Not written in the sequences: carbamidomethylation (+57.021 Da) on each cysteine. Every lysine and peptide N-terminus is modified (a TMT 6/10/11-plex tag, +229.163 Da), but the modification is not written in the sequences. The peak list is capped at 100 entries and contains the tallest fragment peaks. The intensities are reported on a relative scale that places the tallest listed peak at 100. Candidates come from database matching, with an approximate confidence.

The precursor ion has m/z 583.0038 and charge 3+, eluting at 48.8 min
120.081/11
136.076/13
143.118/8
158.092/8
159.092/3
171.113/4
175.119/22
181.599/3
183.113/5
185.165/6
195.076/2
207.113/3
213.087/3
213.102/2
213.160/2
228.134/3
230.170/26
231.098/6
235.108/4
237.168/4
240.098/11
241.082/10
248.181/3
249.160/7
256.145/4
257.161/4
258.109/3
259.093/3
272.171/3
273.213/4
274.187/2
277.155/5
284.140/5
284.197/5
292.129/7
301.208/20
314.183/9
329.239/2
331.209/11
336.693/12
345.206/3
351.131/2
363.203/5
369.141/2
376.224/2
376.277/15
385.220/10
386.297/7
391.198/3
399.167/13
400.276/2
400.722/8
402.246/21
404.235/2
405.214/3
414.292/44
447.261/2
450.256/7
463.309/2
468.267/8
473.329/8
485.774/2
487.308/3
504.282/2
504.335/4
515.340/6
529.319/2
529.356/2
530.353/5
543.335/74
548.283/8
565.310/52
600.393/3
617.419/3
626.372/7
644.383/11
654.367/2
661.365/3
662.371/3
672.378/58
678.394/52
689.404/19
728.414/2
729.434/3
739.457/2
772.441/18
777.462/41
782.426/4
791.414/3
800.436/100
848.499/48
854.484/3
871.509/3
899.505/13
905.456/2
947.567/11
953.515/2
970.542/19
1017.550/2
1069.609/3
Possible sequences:
  AIEEQVAVIYAGVR (prob. 0.99)
Chemical formula: C76[13C]4H132N19[15N]O23; Monoisotopic mass: 1745.9879 Da; Precursor mass error: +1.0 ppm; Share of listed intensity explained: 80%; Precursor neutral mass: 1745.990 Da
Marked peaks:
ion	m/z
y1	175.119
y2	274.187
y3	331.209
y4	402.246
y5	565.310
y6	678.394
y7	777.462
y8	848.499
y9	947.567
b1	301.208
b2	414.292
b3	543.335
b4	672.378
b5	800.436
b6	899.505
b7	970.542
b8	1069.609
y1-17	158.092
y2-17	257.161
y3-17	314.183
y4-17	385.220
y5-17	548.283
y6-17	661.365
b4-18	654.367
b5-18	782.426
b7-17	953.515
a1	273.213
a2	386.297
a3	515.340
a4	644.383
a5	772.441
a6	871.509
internal-VA-28	143.118
internal-VA	171.113
internal-VI-28	185.165
internal-YA-28	207.113
internal-VI	213.160
internal-QV	228.134
internal-EE-28	231.098
internal-YA	235.108
internal-EQ-18	240.098
internal-EE-18	241.082
internal-IY-28	249.160
internal-EQ	258.109
internal-EE	259.093
internal-IY	277.155
internal-AVI	284.197
internal-YAG	292.129
internal-VIY	376.224
internal-YAGV	391.198
internal-IYAG	405.214
internal-AVIY	447.261
imm Y	136.076
whole tag	230.170
Apparently also in the isolation window: SVLAETEGILQK (3+, m/z 582.69): y1 376.277, y2 504.335, b3 529.356, b4 600.393, y3 617.419, b5 729.434

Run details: Species: Rattus norvegicus. Recorded for this sample: material: whole brain. Protein digestion was performed with trypsin. The instrument was Orbitrap Fusion, and the fragmentation method was HCD.